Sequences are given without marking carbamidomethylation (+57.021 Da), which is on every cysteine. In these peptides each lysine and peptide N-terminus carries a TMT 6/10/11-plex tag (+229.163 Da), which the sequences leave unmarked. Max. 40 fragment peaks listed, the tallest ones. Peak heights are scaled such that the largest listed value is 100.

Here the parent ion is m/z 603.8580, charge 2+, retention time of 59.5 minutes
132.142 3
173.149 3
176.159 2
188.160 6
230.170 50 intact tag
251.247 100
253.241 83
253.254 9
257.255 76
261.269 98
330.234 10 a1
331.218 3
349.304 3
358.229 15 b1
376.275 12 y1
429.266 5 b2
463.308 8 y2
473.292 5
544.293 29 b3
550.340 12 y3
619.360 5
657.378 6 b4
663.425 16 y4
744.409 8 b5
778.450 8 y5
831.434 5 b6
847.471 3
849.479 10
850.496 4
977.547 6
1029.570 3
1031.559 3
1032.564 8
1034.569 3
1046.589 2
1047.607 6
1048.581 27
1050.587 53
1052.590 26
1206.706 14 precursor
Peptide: QADLSSK
ID confidence: 0.99
Modifications: only the fixed ones
Formula: C46[13C]8H93N11[15N]2O17
Calculated monoisotopic mass: 1205.7021 Da
Precursor error: -0.6 ppm
Intensity explained: 26%
Precursor neutral mass: 1205.701 Da
Stretches of unproven order: none

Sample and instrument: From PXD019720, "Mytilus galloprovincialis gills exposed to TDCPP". Derived from Mytilus galloprovincialis. Recorded for this sample: run type: fraction series; material: gills; mixed conditions: control, solvent control (acetone) and TDCPP 10 µg/L at 7 and 28 days; extract: high pH reversed-phase peptide fraction; fraction: fraction 4. Enzyme used for proteolysis: trypsin. Source instrument: LTQ Orbitrap Elite.